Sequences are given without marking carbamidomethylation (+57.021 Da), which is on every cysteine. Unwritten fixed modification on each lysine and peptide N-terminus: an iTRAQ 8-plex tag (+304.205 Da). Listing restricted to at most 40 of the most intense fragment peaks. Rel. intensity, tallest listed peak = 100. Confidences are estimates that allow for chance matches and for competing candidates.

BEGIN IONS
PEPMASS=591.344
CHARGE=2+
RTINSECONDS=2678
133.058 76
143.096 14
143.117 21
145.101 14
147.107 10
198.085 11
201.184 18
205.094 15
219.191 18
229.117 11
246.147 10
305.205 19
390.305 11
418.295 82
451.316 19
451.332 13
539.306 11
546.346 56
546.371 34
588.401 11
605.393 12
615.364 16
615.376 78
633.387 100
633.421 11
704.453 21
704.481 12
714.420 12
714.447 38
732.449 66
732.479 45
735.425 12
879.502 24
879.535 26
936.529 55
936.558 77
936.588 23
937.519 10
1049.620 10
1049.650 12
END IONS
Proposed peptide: LQSVFGLN - 0.99
PTMs: only the fixed ones; Elemental formula: C47[13C]7H88N13[15N]O15; Explained intensity: 51%; Cleavages seen: 7 of 7; Cleavage: one end was not made by the enzyme
Matched peaks: 229.117 y2-NH3, 246.147 y2, 390.305 a1, 418.295 b1, 546.346 b2, 605.393 a3, 615.376 b3-H2O, 633.387 b3, 714.447 b4-H2O, 732.449 b4, 879.535 b5, 936.558 b6, 1049.620 b7

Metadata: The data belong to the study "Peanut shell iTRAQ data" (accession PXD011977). Organism: Arachis hypogaea. Sample details: run type: fraction series; material: shell; extract: high-pH reversed-phase peptide fraction; itraq channels: mixed treatment conditions. Digestion: trypsin. MS used: TripleTOF 5600.